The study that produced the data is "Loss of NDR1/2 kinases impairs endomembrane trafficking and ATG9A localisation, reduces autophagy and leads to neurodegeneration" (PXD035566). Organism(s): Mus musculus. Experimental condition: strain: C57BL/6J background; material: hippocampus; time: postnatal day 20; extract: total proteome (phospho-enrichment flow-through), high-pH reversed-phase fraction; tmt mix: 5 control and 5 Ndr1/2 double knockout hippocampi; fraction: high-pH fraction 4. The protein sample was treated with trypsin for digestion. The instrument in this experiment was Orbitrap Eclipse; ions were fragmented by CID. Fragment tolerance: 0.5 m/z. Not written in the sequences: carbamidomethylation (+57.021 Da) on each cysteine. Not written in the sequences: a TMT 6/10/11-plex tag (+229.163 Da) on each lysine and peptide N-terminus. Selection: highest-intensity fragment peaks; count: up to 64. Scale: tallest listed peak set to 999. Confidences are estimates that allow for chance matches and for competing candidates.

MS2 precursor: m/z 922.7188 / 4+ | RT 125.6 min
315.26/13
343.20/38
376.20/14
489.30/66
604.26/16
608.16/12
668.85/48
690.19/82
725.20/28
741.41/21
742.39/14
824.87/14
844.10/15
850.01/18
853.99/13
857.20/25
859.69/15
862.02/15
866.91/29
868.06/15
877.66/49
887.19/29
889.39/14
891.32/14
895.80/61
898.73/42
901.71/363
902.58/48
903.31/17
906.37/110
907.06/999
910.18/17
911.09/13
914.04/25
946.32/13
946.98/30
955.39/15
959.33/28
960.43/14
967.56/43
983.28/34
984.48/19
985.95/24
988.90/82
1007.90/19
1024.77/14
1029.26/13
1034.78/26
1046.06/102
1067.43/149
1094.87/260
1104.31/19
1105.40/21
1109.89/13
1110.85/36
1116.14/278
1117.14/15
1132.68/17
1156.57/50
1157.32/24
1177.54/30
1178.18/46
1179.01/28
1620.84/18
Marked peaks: y2 at 489.30, y6 at 959.33, y15++ at 1034.78, y15+++ at 690.19, y23+++ at 988.90, y25+++ at 1046.06, y27+++ at 1116.14, b1 at 343.20, b5 at 725.20, b24+++ at 985.95, b26+++ at 1067.43, y6 isotope at 960.43
Call: LPIGDVATQYFADRDM[+15.9949]FCAGRVPEEDLK
Certainty: 99%
Precursor mass error: -0.5 ppm | Share of listed intensity explained: 24% | From protein: T-complex protein 1 subunit eta (Cct7, P80313) | Location: 293-320 | Organism: Mus musculus | Neutral mass: 3686.846 Da | Order not shown by the fragments: P2-I3, G4-D5, V6-D13, R14-V22, P23-E24, E25-D26, L27-K28